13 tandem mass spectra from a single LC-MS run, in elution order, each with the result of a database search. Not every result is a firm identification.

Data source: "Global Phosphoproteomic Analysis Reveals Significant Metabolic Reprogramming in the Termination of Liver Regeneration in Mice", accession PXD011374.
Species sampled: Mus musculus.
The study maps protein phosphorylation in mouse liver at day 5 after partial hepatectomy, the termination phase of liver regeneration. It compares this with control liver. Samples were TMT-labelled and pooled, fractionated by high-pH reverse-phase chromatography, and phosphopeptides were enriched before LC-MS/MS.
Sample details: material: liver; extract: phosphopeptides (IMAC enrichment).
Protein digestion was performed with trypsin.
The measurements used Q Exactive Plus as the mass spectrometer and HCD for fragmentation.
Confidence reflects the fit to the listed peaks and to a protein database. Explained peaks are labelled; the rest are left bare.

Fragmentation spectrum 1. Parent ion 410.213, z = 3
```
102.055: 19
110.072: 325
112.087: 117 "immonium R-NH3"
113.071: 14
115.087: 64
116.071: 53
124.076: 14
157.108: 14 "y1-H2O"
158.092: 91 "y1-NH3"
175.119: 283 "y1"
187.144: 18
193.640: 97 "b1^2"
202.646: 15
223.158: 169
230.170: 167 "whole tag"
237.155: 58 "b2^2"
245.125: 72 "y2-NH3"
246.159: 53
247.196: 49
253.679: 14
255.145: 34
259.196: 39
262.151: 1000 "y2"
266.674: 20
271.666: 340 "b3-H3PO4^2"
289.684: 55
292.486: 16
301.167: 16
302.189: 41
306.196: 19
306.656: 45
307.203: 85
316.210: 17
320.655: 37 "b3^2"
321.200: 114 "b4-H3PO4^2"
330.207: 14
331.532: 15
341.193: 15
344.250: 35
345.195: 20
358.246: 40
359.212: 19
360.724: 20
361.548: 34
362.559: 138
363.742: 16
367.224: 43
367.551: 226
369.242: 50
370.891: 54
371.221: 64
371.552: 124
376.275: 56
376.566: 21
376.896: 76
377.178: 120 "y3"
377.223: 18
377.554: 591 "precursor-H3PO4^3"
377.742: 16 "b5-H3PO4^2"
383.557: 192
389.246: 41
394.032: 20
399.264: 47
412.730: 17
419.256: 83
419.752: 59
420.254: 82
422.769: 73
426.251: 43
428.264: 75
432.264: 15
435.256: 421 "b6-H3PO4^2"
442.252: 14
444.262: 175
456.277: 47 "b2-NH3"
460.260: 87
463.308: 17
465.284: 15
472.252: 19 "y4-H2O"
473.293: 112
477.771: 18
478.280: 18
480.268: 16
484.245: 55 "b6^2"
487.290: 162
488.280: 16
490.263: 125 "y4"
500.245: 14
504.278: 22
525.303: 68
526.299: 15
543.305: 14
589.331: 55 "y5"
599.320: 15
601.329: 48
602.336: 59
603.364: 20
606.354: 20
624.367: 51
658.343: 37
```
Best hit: (tmt)-RSS(ph)VLDSR [good]
Molecular formula: C44[13C]4H87N15[15N]O19P; Protein: 1-phosphatidylinositol 3-phosphate 5-kinase (Pikfyve, Q9Z1T6); Order taken from the database: none

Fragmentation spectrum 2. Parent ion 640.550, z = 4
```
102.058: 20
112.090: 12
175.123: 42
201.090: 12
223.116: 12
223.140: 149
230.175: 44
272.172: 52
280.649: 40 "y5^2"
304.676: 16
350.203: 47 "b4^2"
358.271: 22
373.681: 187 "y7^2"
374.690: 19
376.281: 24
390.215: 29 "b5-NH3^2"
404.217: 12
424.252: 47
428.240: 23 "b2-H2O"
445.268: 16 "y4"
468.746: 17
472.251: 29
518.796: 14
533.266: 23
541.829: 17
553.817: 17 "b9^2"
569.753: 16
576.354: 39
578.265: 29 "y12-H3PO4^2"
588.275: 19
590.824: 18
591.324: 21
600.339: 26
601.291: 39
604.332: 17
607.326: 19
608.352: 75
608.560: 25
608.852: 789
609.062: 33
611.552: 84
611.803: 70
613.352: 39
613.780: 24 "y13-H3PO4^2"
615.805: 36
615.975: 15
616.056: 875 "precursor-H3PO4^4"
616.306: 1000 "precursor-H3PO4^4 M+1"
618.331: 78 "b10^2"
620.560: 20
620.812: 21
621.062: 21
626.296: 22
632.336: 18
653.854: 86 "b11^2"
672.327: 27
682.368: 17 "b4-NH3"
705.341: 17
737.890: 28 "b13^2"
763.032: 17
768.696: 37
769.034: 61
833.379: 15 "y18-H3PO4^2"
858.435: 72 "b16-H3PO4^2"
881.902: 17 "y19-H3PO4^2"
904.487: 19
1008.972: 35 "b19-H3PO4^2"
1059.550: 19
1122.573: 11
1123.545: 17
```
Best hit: (tmt)-ESPRPPAAAEAPAGS(ph)DGEDGGRR [good]
Molecular formula: C98[13C]4H165N33[15N]O41P; Protein: La-related protein 1 (Larp1, Q6ZQ58); Order taken from the database: E1-R4, P5-A9, P12-A13, G14-D16, G17-E18, G20-R23

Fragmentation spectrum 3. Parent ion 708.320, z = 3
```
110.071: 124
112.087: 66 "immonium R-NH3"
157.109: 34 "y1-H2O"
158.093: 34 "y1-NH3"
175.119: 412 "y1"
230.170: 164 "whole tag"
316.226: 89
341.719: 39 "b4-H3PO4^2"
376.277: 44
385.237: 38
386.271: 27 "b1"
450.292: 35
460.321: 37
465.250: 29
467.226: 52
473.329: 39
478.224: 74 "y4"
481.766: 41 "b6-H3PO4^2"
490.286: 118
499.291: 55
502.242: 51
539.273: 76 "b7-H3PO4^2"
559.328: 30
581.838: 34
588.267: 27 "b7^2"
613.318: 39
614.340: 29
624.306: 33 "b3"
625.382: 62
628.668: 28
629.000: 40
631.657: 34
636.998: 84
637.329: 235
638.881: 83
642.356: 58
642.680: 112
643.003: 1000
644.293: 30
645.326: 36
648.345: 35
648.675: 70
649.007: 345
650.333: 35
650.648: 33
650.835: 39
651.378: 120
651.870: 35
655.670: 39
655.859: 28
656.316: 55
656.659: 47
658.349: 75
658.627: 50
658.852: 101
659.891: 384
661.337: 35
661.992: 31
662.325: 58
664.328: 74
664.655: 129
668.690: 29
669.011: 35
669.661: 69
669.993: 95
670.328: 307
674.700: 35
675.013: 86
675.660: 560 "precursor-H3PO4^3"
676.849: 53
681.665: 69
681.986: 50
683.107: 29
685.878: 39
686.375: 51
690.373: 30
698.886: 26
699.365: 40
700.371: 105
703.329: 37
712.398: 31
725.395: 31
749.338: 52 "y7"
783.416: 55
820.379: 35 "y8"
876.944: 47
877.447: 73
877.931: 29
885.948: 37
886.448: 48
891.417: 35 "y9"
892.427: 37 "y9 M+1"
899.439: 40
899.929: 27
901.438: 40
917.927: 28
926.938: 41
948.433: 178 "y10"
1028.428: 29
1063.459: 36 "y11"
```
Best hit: (tmt)-RAS(ph)RS(ph)LDGAAAAESTDR [firm]
Molecular formula: C75[13C]4H138N27[15N]O36P2; Protein: Protein 4.1 (Epb41, P48193); Order taken from the database: A2-S3, R4-L6, A11-E13, S14-D16

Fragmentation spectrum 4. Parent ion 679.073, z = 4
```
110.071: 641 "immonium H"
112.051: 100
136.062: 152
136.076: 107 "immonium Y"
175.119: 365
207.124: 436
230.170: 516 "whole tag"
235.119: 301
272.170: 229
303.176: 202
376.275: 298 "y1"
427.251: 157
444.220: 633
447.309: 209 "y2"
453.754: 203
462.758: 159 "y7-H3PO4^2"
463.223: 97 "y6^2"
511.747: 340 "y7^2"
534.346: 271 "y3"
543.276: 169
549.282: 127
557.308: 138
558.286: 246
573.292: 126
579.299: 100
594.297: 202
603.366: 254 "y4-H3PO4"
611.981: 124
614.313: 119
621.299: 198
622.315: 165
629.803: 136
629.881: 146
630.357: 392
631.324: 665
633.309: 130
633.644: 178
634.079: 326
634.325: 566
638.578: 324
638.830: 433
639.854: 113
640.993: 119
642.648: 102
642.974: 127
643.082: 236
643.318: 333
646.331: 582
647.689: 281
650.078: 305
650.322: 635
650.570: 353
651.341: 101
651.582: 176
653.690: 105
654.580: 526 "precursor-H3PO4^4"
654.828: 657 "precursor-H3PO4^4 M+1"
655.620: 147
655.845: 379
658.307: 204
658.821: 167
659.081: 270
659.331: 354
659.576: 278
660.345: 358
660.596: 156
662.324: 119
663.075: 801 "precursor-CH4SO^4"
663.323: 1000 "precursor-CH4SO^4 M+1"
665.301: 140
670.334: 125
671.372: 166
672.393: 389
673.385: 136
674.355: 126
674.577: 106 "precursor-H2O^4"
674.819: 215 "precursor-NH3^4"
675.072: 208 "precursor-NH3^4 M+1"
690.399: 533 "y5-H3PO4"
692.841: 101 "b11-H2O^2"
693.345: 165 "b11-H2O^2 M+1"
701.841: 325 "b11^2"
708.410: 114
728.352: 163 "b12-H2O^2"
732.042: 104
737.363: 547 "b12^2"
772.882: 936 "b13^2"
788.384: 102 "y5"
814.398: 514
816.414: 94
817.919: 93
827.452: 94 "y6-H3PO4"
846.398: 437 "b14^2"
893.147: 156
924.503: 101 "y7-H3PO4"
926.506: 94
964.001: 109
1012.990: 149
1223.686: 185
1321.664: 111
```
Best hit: (tmt)-YRPGYSSSSTSAAM(ox)PHSS(ph)SAK(tmt) [fair] or (tmt)-YRPGYSSSSTSAAM(ox)PHSSS(ph)AK(tmt) [speculative] or (tmt)-YRPGYSSSSTSAAM(ox)PHS(ph)SSAK(tmt) [speculative]
Protein: Palmitoyltransferase ZDHHC5 (Zdhhc5, Q8VDZ4)

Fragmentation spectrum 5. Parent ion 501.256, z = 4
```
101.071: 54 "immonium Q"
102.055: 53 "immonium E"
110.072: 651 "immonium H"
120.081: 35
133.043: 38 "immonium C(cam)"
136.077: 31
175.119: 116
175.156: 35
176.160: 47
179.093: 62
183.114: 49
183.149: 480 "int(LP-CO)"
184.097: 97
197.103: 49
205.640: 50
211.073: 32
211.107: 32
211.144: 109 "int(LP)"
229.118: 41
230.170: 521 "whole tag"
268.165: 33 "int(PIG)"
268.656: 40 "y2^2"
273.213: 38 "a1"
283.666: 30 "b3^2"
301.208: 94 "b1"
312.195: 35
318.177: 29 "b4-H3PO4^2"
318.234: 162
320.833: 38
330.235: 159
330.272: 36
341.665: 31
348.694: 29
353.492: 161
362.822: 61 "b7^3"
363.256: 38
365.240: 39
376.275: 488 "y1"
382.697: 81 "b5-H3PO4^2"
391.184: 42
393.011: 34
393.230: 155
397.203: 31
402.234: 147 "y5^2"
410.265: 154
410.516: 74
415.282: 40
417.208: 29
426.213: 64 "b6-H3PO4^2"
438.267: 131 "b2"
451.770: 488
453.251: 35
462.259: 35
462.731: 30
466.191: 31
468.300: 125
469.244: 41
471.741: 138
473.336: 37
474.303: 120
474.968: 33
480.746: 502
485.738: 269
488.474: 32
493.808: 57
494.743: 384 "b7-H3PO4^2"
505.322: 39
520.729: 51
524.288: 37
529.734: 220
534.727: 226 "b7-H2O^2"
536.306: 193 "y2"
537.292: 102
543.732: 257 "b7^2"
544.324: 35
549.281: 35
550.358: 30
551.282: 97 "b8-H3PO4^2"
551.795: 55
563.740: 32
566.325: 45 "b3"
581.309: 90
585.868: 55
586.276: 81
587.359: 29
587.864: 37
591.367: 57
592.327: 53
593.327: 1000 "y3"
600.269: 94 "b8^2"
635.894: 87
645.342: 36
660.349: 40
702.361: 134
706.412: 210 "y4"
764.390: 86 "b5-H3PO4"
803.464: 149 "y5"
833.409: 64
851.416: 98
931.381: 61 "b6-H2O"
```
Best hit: (tmt)-AHQS(ph)ESHLPIGC(cam)K(tmt) [firm]
Molecular formula: C77[13C]8H139N22[15N]2O27PS; Protein: Breast cancer anti-estrogen resistance protein 3 homolog (Bcar3, Q9QZK2); Order taken from the database: S4-H7

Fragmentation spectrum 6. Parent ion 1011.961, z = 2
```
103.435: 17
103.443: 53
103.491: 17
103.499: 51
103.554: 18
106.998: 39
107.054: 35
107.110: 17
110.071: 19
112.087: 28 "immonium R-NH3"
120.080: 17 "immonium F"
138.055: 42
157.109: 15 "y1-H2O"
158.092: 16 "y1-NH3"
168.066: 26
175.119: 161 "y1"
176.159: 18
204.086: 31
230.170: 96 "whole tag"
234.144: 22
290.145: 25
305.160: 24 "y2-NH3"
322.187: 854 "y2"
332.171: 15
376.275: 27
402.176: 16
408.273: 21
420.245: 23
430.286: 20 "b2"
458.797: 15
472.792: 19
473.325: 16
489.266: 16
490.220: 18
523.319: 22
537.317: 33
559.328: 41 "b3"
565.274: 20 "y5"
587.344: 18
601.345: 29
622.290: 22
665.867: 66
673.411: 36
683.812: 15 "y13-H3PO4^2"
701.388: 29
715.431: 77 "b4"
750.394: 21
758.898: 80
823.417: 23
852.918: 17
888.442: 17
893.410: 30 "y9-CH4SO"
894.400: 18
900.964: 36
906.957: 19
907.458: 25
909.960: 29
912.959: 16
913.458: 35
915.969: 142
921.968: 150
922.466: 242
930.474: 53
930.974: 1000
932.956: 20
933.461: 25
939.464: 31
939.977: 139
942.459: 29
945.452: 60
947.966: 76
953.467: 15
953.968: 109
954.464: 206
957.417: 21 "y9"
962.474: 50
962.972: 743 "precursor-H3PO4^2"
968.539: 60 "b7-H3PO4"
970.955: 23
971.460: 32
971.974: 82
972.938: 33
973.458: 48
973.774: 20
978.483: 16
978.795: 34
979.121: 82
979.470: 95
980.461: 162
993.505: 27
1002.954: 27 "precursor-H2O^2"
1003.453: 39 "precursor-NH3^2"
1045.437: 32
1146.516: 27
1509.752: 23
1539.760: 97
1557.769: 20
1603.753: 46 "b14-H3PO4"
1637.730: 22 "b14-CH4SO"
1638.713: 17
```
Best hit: (tmt)-SLERPS(ph)SSASM(ox)AGDFR [tentative] or (tmt)-SLERPSS(ph)SASM(ox)AGDFR [speculative]
Protein: Sorbin and SH3 domain-containing protein 2 (Sorbs2, Q3UTJ2)

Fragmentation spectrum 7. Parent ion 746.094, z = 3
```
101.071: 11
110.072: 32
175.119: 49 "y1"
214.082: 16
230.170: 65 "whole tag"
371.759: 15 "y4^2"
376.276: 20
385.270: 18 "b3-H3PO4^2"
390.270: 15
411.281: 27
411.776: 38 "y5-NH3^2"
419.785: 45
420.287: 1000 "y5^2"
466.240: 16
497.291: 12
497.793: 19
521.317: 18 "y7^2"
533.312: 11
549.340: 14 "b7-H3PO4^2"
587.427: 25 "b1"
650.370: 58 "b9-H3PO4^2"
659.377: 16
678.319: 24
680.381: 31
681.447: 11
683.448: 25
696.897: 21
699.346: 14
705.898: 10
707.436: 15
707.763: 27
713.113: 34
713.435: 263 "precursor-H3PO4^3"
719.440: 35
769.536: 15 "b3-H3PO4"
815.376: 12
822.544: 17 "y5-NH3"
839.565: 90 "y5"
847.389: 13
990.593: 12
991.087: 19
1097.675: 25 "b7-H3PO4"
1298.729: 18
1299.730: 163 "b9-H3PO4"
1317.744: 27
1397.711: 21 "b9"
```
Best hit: (tmt)-K(tmt)LS(ph)VGGDSDPPLK(tmt)R [good]
Molecular formula: C87[13C]12H170N22[15N]3O30P; Protein: Zinc finger CCCH domain-containing protein 11A (Zc3h11a, Q6NZF1); Order taken from the database: L2-D7, S8-D9, P11-K13

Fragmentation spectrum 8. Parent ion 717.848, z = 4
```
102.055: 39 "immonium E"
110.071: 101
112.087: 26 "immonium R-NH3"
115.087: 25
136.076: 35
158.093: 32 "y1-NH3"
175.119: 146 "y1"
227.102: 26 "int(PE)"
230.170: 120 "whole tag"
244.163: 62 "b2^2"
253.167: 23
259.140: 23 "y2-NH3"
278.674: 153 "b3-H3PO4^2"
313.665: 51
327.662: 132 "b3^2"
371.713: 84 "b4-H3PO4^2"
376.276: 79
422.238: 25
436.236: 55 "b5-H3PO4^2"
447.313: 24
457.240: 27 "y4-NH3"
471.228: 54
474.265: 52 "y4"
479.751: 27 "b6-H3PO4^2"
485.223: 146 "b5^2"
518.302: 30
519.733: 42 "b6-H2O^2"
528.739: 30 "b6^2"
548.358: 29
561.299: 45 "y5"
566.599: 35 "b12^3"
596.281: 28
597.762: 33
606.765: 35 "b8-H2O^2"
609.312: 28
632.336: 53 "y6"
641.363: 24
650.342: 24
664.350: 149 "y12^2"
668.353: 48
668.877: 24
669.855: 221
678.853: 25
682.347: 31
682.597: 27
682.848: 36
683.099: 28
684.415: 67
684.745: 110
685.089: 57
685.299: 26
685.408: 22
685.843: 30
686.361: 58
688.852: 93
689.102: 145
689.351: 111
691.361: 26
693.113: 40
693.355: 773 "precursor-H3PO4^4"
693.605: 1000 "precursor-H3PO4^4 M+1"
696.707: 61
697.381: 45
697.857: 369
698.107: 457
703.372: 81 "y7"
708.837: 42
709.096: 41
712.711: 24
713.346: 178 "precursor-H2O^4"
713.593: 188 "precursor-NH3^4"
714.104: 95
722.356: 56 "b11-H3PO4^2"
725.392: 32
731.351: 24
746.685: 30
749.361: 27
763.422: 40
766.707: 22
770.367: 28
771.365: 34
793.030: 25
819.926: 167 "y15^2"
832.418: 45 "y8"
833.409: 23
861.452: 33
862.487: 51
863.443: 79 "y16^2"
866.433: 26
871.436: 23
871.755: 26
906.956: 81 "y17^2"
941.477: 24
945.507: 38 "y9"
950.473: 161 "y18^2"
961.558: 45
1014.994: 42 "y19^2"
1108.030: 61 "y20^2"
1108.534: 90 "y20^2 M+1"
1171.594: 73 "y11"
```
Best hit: (tmt)-TRS(ph)WESSSPVDRPELEAASPTTR [good] or (tmt)-T(ph)RSWESSSPVDRPELEAASPTTR [speculative]
Molecular formula: C115[13C]4H192N34[15N]O45P; Protein: Zinc finger C3HC-type protein 1 (Zc3hc1, Q80YV2); Order taken from the database: T1-R2, P9-D11, P13-E14, P20-T22

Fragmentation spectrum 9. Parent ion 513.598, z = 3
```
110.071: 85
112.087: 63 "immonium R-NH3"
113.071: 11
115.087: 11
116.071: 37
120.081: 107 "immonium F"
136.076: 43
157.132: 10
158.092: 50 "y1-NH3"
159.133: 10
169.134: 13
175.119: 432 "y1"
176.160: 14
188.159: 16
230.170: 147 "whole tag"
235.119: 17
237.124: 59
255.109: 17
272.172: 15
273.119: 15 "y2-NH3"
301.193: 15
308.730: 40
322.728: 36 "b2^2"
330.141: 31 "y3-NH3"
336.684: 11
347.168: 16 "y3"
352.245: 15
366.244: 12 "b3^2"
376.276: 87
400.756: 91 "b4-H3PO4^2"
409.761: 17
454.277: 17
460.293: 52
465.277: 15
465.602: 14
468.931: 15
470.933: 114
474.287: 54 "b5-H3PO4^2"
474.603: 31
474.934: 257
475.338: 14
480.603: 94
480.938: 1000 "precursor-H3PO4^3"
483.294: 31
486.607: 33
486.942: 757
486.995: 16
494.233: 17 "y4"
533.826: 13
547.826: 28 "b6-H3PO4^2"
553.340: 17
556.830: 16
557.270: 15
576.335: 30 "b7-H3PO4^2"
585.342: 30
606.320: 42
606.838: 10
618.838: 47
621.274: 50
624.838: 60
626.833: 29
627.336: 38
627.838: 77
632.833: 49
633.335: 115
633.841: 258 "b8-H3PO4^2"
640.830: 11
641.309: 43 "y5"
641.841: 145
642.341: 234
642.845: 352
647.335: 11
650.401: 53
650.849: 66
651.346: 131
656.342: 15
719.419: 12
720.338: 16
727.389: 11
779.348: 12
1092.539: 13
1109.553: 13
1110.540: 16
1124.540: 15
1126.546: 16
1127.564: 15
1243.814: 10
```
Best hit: (tmt)-GK(tmt)SS(ph)FFGDR [good]
Molecular formula: C60[13C]8H106N15[15N]2O21P; Protein: ATP-dependent RNA helicase DDX3X (Ddx3x, Q62167); Order taken from the database: G1-K2, G7-D8

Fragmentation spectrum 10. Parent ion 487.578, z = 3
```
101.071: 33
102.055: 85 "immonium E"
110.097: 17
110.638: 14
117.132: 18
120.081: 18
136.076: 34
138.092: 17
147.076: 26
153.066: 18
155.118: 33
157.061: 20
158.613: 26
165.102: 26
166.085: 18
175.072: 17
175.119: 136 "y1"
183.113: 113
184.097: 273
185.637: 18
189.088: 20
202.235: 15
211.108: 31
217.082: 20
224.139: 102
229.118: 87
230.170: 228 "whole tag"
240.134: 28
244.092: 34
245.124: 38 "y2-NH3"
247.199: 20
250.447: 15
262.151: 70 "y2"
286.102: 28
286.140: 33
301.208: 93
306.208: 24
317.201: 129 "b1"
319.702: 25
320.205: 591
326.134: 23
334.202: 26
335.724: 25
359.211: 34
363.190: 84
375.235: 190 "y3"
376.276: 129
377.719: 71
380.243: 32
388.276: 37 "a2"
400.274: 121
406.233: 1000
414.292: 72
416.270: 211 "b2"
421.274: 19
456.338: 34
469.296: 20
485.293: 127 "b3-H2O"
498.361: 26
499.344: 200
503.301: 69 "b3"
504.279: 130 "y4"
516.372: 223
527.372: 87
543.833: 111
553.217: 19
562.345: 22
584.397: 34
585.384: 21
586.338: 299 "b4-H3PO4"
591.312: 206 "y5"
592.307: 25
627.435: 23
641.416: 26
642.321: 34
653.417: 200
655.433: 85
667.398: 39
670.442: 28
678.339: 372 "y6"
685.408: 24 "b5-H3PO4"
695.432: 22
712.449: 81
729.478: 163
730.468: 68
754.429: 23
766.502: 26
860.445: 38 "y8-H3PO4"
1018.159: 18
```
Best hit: (tmt)-SVST(ph)VSSELSR [good] or (tmt)-SVS(ph)TVSSELSR [speculative]
Molecular formula: C54[13C]4H103N15[15N]O25P; Protein: Lipid transferase CIDEB (Cideb, O70303); Order taken from the database: T4-V5

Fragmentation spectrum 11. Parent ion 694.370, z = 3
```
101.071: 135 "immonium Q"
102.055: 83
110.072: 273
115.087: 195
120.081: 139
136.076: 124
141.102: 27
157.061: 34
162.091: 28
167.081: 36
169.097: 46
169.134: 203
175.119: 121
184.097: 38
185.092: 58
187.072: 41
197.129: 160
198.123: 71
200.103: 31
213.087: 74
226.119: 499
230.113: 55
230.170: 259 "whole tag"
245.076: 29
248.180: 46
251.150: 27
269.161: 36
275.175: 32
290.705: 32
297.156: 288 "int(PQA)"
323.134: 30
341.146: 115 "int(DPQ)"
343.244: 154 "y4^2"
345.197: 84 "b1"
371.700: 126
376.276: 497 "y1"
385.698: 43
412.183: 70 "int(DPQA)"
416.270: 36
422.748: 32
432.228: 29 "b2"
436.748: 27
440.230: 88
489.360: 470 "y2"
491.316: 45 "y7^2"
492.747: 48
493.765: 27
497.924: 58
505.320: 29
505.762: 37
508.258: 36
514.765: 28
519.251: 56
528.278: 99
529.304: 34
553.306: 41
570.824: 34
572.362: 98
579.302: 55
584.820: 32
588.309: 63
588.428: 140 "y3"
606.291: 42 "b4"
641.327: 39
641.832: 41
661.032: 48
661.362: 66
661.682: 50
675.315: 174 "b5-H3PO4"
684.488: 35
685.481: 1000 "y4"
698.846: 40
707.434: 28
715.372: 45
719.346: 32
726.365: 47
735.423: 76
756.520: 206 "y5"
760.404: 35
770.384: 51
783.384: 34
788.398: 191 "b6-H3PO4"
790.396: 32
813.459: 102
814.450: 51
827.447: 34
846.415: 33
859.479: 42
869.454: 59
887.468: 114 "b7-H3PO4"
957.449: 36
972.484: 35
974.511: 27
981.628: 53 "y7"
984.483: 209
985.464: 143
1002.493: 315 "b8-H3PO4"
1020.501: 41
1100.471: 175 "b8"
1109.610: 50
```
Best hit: (tmt)-DSSSS(ph)LVDPQAPVIK(tmt) [good]
Molecular formula: C82[13C]8H152N19[15N]2O32P; Protein: FERM, ARHGEF and pleckstrin domain-containing protein 2 (Farp2, Q91VS8); Order taken from the database: S5-D8, P9-Q10

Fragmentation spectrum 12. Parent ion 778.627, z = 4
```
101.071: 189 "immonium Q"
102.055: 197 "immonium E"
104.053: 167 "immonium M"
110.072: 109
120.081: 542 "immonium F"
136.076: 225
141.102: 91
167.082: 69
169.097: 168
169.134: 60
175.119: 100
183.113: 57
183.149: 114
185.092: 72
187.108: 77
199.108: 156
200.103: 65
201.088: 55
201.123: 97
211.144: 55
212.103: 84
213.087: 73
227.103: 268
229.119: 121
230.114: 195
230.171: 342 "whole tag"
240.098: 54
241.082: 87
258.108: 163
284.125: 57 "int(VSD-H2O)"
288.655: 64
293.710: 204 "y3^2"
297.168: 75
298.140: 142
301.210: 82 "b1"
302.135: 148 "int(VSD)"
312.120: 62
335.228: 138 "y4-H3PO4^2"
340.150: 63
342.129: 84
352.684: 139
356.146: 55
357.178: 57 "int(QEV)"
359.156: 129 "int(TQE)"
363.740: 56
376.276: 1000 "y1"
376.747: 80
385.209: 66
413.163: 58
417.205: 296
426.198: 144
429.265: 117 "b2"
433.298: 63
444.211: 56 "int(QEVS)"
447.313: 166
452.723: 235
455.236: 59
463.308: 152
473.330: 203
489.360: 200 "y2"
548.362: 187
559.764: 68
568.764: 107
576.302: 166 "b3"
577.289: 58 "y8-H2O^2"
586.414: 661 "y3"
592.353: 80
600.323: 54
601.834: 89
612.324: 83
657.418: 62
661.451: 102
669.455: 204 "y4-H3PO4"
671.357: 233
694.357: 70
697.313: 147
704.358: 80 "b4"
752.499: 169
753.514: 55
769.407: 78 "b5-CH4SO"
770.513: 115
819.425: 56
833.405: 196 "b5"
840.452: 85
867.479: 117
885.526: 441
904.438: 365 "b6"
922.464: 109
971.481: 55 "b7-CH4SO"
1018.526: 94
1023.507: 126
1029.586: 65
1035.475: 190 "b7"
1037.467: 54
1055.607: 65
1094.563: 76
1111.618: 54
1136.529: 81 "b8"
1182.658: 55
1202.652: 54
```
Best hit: (tmt)-AQM(ox)QEAMTQEVSDVFSDTTT(ph)PIK(tmt) [good]
Molecular formula: C123[13C]8H214N29[15N]2O49PS2; Protein: Vinculin (Vcl, Q64727); Order taken from the database: Q9-T20

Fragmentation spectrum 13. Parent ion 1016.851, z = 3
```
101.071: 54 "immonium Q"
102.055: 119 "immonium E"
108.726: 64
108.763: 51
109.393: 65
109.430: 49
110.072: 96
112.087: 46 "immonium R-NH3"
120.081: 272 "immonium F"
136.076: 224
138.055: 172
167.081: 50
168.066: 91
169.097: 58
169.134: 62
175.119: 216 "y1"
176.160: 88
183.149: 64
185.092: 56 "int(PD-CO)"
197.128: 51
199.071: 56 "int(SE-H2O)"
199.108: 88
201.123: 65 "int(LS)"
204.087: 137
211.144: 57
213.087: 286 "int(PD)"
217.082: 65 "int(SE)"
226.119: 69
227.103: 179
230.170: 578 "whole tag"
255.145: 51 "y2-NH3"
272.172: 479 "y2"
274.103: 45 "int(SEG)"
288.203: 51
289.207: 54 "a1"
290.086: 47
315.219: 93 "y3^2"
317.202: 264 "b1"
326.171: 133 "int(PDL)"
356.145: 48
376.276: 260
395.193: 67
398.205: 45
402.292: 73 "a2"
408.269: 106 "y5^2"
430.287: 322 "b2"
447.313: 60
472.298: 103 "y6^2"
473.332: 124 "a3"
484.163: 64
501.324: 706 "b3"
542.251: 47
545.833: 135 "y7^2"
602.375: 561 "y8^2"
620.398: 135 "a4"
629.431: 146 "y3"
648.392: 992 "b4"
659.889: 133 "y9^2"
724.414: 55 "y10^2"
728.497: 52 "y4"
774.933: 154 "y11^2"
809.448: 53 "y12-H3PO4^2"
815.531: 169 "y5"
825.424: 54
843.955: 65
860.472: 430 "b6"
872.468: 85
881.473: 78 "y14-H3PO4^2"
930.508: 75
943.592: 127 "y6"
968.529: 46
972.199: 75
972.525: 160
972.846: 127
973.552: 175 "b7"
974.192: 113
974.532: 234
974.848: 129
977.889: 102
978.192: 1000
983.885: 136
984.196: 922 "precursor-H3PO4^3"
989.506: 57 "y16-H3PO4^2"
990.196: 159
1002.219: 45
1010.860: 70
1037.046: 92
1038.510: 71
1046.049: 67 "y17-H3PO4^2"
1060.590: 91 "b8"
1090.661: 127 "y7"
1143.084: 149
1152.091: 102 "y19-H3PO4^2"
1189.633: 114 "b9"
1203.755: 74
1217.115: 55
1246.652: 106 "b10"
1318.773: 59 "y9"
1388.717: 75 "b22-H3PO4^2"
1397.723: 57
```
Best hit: (tmt)-SLAFPDLSEGSS(ph)TEDLFQSVK(tmt)PR [fair] or (tmt)-SLAFPDLSEGS(ph)STEDLFQSVK(tmt)PR [speculative] or (tmt)-SLAFPDLSEGSST(ph)EDLFQSVK(tmt)PR [speculative]
Protein: WASH complex subunit 2 (Washc2, Q6PGL7)